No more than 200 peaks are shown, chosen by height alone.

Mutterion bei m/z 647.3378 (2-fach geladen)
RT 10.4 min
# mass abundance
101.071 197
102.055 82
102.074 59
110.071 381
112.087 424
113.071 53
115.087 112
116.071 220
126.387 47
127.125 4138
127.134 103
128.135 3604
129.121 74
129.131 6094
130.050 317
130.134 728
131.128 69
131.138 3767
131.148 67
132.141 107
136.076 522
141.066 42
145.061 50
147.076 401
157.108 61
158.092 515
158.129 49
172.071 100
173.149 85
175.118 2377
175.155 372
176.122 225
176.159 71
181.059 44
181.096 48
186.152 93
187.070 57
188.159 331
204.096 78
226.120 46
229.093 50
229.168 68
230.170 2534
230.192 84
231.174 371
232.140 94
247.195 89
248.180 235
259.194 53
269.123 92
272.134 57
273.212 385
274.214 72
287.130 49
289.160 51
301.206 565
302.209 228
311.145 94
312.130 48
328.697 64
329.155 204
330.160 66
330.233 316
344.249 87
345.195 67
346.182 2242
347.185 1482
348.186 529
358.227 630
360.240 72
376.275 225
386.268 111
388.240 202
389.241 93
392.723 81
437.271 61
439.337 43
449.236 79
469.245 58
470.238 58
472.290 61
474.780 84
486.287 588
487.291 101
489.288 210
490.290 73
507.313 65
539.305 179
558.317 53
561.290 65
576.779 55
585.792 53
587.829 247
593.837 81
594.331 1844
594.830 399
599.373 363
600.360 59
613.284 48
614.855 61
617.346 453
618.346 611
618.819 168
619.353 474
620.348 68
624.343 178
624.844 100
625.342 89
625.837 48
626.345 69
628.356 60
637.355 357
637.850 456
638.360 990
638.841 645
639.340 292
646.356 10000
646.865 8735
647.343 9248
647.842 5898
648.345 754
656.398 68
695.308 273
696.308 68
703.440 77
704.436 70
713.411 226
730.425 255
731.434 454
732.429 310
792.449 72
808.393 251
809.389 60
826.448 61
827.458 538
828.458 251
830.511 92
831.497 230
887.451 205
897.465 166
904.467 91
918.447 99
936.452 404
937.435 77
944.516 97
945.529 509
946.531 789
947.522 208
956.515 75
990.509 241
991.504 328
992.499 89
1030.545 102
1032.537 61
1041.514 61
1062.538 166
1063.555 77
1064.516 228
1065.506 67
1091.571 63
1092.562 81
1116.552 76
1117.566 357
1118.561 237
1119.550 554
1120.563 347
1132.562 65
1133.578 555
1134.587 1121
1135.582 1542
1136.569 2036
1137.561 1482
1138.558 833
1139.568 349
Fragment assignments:
ion	m/z
y1 +R	175.118
y6	695.308
y7 +L	808.393
y8 +Q	936.452
b1 +(+229.16)-Q	358.227
b2 +Q	486.287
b3 +L	599.373
b4 +G	656.398
b5 +G	713.411
b6 +N	827.458
b7 +Y	990.509
b8 +E	1119.550
y1-H2O	157.108
y1-NH3	158.092
y2-NH3	287.130
y8-H2O	918.447
a1	330.233
a8	1091.571
p++	647.343
GGN internal	229.093
Q immonium	101.071
E immonium	102.055
R-NH3 immonium	112.087
Y immonium	136.076
tag ion	230.170
reporter	127.125
reporter	127.134
reporter	128.135
reporter	129.131
reporter	130.134
reporter	131.138
reporter	131.148
reporter isotope	132.141
y1 isotope	176.122
tag ion isotope	231.174
b2 isotope	487.291
p++ isotope	647.842
p++ 2nd isotope	648.345
y6 isotope	696.308
y7 isotope	809.389
b6 isotope	828.458
b8 isotope	1120.563
Possible peptides:
1) (+229.16)-QQLGGNYER, high, 99%
Elemental formula: C52[13C]4H89N16[15N]O18
Precursor mass error: -5.1 ppm
Explained intensity: 47%
Backbone bonds with an ion: 8 of 8
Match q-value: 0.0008
Protein: histidine kinase (D0Y83_01905, A0A222ERG7)
Position in protein: 329-337
Precursor neutral mass: 1292.661 Da
Order taken from the database: none

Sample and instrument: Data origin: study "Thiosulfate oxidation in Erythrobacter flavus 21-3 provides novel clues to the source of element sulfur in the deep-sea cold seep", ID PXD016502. Source species: Qipengyuania flava. The sample: strain: 21-3; genome: CP032228; material: cells; genotype: wild type; medium: 2216E marine broth in artificial seawater. The enzyme used for digestion was trypsin. Mass spectrometer: Q Exactive Plus. Fragmentation method: HCD.